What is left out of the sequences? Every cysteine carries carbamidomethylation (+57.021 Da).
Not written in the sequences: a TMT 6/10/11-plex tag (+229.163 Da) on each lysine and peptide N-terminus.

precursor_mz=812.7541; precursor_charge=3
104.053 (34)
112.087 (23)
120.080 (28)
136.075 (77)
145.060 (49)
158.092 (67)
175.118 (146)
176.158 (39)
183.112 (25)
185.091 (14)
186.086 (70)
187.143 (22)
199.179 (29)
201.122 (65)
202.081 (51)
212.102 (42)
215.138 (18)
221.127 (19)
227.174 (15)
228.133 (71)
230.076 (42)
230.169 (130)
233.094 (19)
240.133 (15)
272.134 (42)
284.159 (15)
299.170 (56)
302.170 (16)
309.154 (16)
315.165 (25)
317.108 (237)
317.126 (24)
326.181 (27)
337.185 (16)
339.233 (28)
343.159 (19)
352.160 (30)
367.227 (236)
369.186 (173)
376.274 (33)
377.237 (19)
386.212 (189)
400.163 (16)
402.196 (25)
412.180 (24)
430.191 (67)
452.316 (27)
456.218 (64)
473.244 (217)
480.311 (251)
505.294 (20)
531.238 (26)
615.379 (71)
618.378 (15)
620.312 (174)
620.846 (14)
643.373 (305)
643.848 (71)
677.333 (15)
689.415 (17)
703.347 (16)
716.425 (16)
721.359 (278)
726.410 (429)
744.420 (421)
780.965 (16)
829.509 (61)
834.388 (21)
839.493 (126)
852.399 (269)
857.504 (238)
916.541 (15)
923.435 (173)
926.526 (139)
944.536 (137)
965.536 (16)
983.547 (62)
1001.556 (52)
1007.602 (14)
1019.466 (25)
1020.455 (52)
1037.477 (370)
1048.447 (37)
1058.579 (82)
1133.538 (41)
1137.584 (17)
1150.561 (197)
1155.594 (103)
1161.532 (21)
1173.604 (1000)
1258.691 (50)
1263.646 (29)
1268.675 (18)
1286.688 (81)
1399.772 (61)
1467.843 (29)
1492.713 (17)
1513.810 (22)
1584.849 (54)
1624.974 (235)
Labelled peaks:
y1 +R: 175.12
y3 +PN: 386.21
y4 +S: 473.24
y5 +F: 620.31
y6 +T: 721.36
y7 +M: 852.40
y8 +A: 923.44
y9 +N: 1037.48
y10 +I: 1150.56
y11 +I: 1263.65
y14 +GGD: 1492.71
b1 +H: 367.23
b2 +L: 480.31
b3 +Y: 643.37
b4 +T: 744.42
b5 +L: 857.50
b6 +S: 944.54
b7 +G: 1001.56
b8 +G: 1058.58
b9 +D: 1173.60
b10 +I: 1286.69
b10^2+: 643.85
b11 +I: 1399.77
b12 +N: 1513.81
b13 +A: 1584.85
y1-NH3: 158.09
y2-NH3: 272.13
y3-NH3: 369.19
y4-NH3: 456.22
y6-H2O: 703.35
y7-H2O: 834.39
y9-H2O: 1019.47
y9-NH3: 1020.46
y10-NH3: 1133.54
b4-H2O: 726.41
b5-H2O: 839.49
b6-H2O: 926.53
b7-H2O: 983.55
b9-H2O: 1155.59
b10-H2O: 1268.68
a1: 339.23
a2: 452.32
a3: 615.38
a4: 716.43
a5: 829.51
a6: 916.54
a10: 1258.69
int. SG: 145.06
int. LS-H2O: 183.11
int. SP: 185.09
int. NA: 186.09
int. TL-CO: 187.14
int. II-CO: 199.18
int. LS: 201.12
int. SGG: 202.08
int. PN: 212.10
int. TL: 215.14
int. II: 227.17
int. IN: 228.13
int. GGD: 230.08
int. MT: 233.09
int. TLS-H2O: 284.16
int. INA: 299.17
int. TLS: 302.17
int. LSGG: 315.17
int. SGGD: 317.11
int. NAM: 317.13
int. GGDI: 343.16
M immonium: 104.05
R-NH3 immonium: 112.09
F immonium: 120.08
Y immonium: 136.08
tag ion: 230.17
Possible identities:
- HLYTLSGGDIINAMTFSPNR [firm, 99%]
Modifications: only the fixed ones | Elemental formula: C105[13C]4H171N28[15N]O32S | Theoretical neutral mass: 2435.2470 Da | Matched intensity: 90% | Neutral mass: 2435.240 Da | Order not shown by the fragments: P18-N19

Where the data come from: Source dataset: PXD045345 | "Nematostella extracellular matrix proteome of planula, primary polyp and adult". The sample analysed here came from Nematostella vectensis. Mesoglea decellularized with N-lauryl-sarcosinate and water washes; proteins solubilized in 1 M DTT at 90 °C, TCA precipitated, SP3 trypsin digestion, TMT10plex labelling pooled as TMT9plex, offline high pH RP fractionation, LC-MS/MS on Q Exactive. Sample conditions: material: decellularized mesoglea (extracellular matrix). Enzyme used for proteolysis: trypsin. The instrument used was Q Exactive.